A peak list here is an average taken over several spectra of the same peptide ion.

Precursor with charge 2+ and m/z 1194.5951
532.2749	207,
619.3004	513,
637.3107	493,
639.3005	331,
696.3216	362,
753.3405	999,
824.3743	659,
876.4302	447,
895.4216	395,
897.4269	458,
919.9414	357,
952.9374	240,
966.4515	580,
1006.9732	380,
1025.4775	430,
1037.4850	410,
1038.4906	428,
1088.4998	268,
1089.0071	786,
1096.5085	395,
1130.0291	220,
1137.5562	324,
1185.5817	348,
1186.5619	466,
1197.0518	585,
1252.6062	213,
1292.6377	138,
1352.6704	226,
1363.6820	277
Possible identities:
- IVYSSSPYGAAGVVAAAAGGSTFER | confident
PTMs: none
Chemical formula: C106H162N28O35
Annotated peaks: y7 at 753.3405; y8 at 824.3743; y10 at 966.4515; b6-H2O at 619.3004; b6 at 637.3107; b8 at 897.4269; y19(2+) at 876.4302; b10 at 1025.4775; y11 M+1 at 1038.4906; y11 at 1037.4850; y9 at 895.4216; b11 at 1096.5085; y22(2+) at 1006.9732; y6 at 696.3216; y20(2+) at 919.9414; parent-H2O(2+) at 1185.5817; y5 at 639.3005; y15 at 1363.6820; y23(2+) at 1088.4998; b13 at 1252.6062; b5-H2O at 532.2749; y14 at 1292.6377

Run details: This one is from Zea mays. Acquired with CID fragmentation.